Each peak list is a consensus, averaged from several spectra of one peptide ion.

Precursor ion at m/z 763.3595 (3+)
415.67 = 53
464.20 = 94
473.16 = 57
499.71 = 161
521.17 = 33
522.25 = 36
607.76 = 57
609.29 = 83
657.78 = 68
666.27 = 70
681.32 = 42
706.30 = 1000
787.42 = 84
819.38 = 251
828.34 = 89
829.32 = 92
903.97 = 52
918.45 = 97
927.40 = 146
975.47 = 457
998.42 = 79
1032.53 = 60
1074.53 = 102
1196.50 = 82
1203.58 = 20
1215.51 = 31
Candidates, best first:
- TSDDFVYVASEVGVIPMDESK (very likely, 90%)
Theoretical neutral mass: 2287.0566 Da | Intensity explained: 71% | Cleavages seen: 9 of 20 | Protein's organism: Zea mays | Residues whose order the peaks leave open: T1-Y7, P16-K21
Peak labels: 706.30 y6, 819.38 y7, 918.45 y8, 975.47 y9, 1074.53 y10, 1203.58 y11, 681.32 y13²⁺, 828.34 b7, 927.40 b8, 998.42 b9, 1196.50 b11-H2O, 473.16 internal PMDE

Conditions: This one is from Zea mays. These are CID spectra.